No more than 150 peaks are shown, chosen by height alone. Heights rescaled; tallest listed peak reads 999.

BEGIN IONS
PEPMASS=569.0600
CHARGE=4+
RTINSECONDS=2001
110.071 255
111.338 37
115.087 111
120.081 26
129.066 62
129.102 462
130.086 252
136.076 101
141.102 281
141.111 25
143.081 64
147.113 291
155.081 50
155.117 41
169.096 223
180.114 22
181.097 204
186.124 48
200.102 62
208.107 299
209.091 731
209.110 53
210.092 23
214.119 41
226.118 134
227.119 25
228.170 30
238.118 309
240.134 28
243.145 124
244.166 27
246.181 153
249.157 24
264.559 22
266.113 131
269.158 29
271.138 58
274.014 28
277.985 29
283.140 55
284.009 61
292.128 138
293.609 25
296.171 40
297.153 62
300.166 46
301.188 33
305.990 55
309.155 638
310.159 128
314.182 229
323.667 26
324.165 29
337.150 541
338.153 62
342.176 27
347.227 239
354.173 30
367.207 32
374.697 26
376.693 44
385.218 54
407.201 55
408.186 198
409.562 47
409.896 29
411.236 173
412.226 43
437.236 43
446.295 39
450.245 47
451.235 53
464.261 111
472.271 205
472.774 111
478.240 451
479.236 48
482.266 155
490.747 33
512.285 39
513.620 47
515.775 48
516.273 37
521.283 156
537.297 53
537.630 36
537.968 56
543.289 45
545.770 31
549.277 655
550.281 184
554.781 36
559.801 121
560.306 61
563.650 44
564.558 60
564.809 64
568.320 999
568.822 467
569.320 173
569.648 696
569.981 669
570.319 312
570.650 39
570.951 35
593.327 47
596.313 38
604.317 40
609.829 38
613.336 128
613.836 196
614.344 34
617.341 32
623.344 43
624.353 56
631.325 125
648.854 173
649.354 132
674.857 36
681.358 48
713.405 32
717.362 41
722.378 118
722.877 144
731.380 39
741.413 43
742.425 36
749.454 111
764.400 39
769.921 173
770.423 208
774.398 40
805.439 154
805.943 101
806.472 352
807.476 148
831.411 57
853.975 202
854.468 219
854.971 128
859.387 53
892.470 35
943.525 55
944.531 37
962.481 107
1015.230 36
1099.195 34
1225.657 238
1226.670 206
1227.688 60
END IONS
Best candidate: QPGAAAAPAGGKAPGQHGGFVVTVK - almost certain
PTMs: none
Formula: C101H161N31O29
Calculated mass: 2272.2076 Da
Precursor mass error: +1.4 ppm
Intensity explained: 54%
Backbone bonds with an ion: 18 of 24
Organism: Homo sapiens
Observed mass: 2272.211 Da
Order taken from the database: Q1-P2, G11-K12, G15-Q16, G19-V21
Fragment assignments: 110.071 H immonium | 115.087 int AA-CO | 120.081 F immonium | 129.066 int GA | 129.102 y(1)-H2O | 130.086 y(1)-NH3 | 141.102 int AP-CO | 143.081 int AA | 147.113 y(1) | 155.081 int PG | 169.096 int AP | 186.124 int GK | 200.102 int GAA | 208.107 b(2)-H2O | 209.091 b(2)-NH3 | 209.110 b(2)-H2O M+1 | 210.092 b(2)-NH3 M+1 | 214.119 int AAA | 226.118 b(2) | 227.119 b(2) M+1 | 228.170 y(2)-H2O | 240.134 int AAP | 243.145 int GGK | 246.181 y(2) | 266.113 b(3)-NH3 | 271.138 int GAAA | 283.140 b(3) | 297.153 int PGAA | 314.182 int AGGK | 337.150 b(4)-NH3 | 338.153 b(4)-NH3 M+1 | 347.227 y(3) | 354.173 b(4) | 407.201 b(5)-H2O | 408.186 b(5)-NH3 | 411.236 int PAGGK | 446.295 y(4) | 472.271 y(9)^2+ | 472.774 y(9)^2+ M+1 | 478.240 b(6)-H2O | 513.620 y(16)^3+ | 515.775 b(13)-H2O^2+ | 516.273 b(13)-H2O^2+ M+1 | 537.297 y(17)^3+ | 537.630 y(17)^3+ M+1 | 537.968 y(17)^3+ M+2 | 549.277 b(7)-H2O | 550.281 b(7)-H2O M+1 | 564.558 precursor-H2O^4+ | 564.809 y(11)^2+ | 593.327 y(19)^3+ | 613.336 y(12)^2+ | 648.854 y(13)^2+ | 649.354 y(13)^2+ M+1 | 717.362 b(9)-H2O | 741.413 y(15)^2+ | 749.454 y(7) | 769.921 y(16)^2+ | 770.423 y(16)^2+ M+1 | 805.439 y(17)^2+ | 805.943 y(17)^2+ M+1 | 806.472 y(8) | 807.476 y(8) M+1 | 831.411 b(11)-H2O | 853.975 y(18)^2+ | 943.525 y(9) | 944.531 y(9) M+1 | 1225.657 y(12) | 1226.670 y(12) M+1

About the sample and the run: The sample derives from Homo sapiens. enzyme=trypsin. Tandem mass spectra were obtained by HCD.